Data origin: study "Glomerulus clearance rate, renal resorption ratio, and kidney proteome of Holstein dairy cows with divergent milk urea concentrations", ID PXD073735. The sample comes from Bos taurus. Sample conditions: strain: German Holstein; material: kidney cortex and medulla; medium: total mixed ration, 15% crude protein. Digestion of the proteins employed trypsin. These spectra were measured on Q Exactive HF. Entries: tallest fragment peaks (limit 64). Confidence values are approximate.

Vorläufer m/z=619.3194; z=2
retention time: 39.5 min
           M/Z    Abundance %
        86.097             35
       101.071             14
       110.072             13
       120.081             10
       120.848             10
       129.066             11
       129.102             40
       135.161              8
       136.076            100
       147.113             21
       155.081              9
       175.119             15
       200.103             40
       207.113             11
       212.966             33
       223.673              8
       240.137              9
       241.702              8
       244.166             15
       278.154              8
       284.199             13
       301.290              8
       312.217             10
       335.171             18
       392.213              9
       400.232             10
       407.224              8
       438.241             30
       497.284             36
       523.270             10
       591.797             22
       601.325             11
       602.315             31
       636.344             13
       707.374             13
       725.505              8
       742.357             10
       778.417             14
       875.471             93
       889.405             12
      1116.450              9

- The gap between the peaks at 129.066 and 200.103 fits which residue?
  Gap: 71.037 | Match: alanine (A) | Residue mass: 71.037

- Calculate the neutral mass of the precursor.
  Mass (neutral) 1236.624 Da, computed as (m/z − 1.00728) × 2.

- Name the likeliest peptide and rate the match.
  AGAYPAALQGYR
Confidence: 99%

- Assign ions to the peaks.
  immonium L/I	86.097
a2	101.071
b2	129.066
immonium Y	136.076
y1	175.119
b3	200.103
y8²⁺	438.241
y4	523.270
y5	636.344
y6	707.374
y7	778.417
y8	875.471

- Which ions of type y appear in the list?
  y1, y4, y5, y6, y7 and y8.